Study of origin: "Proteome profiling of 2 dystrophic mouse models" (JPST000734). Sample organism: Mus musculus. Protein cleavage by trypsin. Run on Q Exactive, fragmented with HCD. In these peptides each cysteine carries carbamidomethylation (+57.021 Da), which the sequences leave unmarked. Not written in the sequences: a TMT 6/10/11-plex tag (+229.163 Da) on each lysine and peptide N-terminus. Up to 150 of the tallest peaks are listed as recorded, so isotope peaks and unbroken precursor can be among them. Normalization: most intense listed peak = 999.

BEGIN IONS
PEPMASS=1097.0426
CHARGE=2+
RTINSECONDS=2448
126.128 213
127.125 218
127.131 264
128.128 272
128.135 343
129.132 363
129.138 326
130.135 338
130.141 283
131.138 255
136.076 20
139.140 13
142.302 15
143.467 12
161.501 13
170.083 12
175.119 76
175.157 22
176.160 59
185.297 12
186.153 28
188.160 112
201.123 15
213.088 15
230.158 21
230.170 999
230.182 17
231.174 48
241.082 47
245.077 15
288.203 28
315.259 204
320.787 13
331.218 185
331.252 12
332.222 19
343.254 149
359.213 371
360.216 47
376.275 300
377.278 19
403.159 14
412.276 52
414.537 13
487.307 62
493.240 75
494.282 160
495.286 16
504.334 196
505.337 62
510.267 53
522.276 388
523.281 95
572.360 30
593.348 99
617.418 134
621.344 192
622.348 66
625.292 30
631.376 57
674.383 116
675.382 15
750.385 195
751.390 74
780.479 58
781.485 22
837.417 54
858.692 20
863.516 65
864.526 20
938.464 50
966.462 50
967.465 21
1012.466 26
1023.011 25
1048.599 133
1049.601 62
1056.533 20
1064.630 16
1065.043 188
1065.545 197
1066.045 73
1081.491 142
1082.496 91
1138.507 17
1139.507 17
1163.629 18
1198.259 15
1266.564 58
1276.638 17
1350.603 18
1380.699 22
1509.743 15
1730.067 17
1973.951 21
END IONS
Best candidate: EYVESEN[Deamidated]GQM[Oxidation]YIQK
Assignment confidence: 99%
PTMs: deamidation on N7 and oxidation on M10
Chemical formula: C90[13C]8H151N19[15N]2O33S
Calculated monoisotopic mass: 2192.0713 Da
Precursor error: -0.3 ppm
Explained intensity: 83%
Backbone bonds with an ion: 13 of 13
From protein: Protein kinase C theta type (Prkcq, Q02111)
Order not shown by the fragments: none
Fragment matches: reporter ion (126.128) | reporter ion (127.125) | reporter ion (127.131) | reporter ion (128.128) | reporter ion (128.135) | reporter ion (129.132) | reporter ion (129.138) | reporter ion (130.135) | reporter ion (130.141) | reporter ion (131.138) | immonium Y (136.076) | intact tag (230.170) | intact tag isotope (231.174) | internal EN[Deamidated] (245.077) | a1 (331.218) | a1 isotope (332.222) | b1 (359.213) | b1 isotope (360.216) | y1 (376.275) | y1 isotope (377.278) | y2-NH3 (487.307) | a2 (494.282) | a2 isotope (495.286) | y2 (504.334) | y2 isotope (505.337) | b2 (522.276) | b2 isotope (523.281) | a3 (593.348) | y3 (617.418) | b3 (621.344) | b3 isotope (622.348) | b4 (750.385) | b4 isotope (751.390) | y4 (780.479) | y4 isotope (781.485) | b5 (837.417) | y5-CH4SO (863.516) | y5-CH4SO isotope (864.526) | a6 (938.464) | b6 (966.462) | b6 isotope (967.465) | y7-CH4SO (1048.599) | y7-CH4SO isotope (1049.601) | precursor-CH4SO^2+ (1065.043) | precursor-CH4SO^2+ isotope (1065.545) | precursor-CH4SO^2+ 2nd isotope (1066.045) | b7 (1081.491) | b7 isotope (1082.496) | b8 (1138.507) | b8 isotope (1139.507) | y8-CH4SO (1163.629) | b9 (1266.564)